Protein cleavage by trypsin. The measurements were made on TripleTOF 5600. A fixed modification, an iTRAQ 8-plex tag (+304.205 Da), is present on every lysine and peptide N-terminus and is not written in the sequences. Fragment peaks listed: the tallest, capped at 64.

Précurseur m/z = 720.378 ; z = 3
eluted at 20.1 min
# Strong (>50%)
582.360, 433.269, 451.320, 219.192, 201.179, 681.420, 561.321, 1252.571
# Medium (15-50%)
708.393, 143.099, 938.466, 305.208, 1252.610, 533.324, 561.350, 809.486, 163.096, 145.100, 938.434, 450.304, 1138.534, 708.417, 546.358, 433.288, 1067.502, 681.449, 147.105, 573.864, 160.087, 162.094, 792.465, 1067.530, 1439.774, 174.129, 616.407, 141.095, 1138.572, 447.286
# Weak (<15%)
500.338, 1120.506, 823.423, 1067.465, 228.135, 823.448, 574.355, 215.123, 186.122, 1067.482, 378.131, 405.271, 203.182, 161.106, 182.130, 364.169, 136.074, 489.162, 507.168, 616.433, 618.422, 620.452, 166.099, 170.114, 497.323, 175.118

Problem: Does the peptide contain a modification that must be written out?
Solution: None to report.

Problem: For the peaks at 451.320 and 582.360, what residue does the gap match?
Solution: The gap comes to 131.040. The residue that fits is methionine (M), residue mass 131.040.

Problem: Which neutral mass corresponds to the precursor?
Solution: A neutral mass of 2158.112 Da follows from (m/z − 1.00728) × 3.

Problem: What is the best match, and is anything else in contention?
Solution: QQFNDEANVQVMK [98%]

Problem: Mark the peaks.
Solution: [(305.208, "tag ion"), (405.271, "a1"), (433.269, "b1"), (451.320, "y1"), (533.324, "a2"), (561.321, "b2"), (582.360, "y2"), (681.420, "y3"), (708.393, "b3"), (792.465, "y4-NH3"), (809.486, "y4"), (1120.506, "b7-NH3")]

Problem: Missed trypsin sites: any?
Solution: None were missed.